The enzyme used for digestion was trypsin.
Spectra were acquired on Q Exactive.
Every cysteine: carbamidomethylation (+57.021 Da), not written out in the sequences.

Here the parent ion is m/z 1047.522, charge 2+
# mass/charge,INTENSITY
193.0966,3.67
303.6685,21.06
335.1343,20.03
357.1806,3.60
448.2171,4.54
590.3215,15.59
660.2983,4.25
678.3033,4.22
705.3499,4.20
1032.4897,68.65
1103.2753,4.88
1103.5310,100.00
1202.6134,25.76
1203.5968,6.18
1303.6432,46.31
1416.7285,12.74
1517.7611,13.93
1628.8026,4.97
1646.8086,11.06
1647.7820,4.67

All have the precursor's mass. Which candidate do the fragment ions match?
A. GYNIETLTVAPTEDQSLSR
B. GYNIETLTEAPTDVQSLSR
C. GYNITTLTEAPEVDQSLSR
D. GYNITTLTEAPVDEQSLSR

GYNIETLTVAPTEDQSLSR, choice A.

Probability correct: 99%
Annotated peaks: 590.3215: y5, 705.3499: y6 +D, 1032.4897: y9 +PTE, 1103.5310: y10 +A, 1202.6134: y11 +V, 1303.6432: y12 +T, 1416.7285: y13 +L, 1517.7611: y14 +T, 1646.8086: y15 +E, 335.1343: b3 +GYN, 448.2171: b4 +I, 678.3033: b6 +ET, 1628.8026: y15-H2O, 660.2983: b6-H2O, 193.0966: a2